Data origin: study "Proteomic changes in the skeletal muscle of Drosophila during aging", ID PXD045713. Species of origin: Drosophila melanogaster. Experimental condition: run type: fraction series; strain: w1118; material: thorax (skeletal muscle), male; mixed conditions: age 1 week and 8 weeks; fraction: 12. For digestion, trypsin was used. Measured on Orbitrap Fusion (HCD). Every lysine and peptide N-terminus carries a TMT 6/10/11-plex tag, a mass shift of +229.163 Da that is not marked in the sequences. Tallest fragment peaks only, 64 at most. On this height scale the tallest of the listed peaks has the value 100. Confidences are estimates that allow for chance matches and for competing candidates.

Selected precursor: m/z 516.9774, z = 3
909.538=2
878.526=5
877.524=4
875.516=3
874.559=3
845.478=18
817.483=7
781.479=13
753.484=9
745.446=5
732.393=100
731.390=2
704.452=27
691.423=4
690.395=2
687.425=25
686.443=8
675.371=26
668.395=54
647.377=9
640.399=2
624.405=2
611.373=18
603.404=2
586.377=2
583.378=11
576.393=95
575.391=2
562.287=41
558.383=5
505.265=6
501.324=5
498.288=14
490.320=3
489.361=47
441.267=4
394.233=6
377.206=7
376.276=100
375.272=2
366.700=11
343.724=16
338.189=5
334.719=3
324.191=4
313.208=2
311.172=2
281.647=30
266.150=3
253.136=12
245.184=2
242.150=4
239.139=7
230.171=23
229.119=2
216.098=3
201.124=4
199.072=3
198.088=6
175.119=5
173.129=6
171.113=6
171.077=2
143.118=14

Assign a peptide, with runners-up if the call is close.
M(+15.99)QGLGLQSLK
Match confidence: very high, 99%

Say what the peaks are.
[(143.118, "internal-GL-CO"), (171.113, "internal-GL"), (173.129, "internal-SL-CO"), (198.088, "internal-QS-H2O"), (201.124, "internal-SL"), (216.098, "internal-QS"), (230.171, "intact tag"), (242.150, "internal-LQ"), (245.184, "y2++"), (343.724, "y4-H2O++"), (376.276, "y1+"), (377.206, "b1+"), (441.267, "b2-CH4SO+"), (489.361, "y2+"), (498.288, "b3-CH4SO+"), (505.265, "b2+"), (558.383, "y3-H2O+"), (562.287, "b3+"), (576.393, "y3+"), (611.373, "b4-CH4SO+"), (647.377, "a4+"), (668.395, "b5-CH4SO+"), (675.371, "b4+"), (686.443, "y4-H2O+"), (687.425, "y4-NH3+"), (704.452, "y4+"), (732.393, "b5+"), (781.479, "b6-CH4SO+"), (817.483, "a6+"), (845.478, "b6+"), (874.559, "y6+"), (909.538, "b7-CH4SO+")]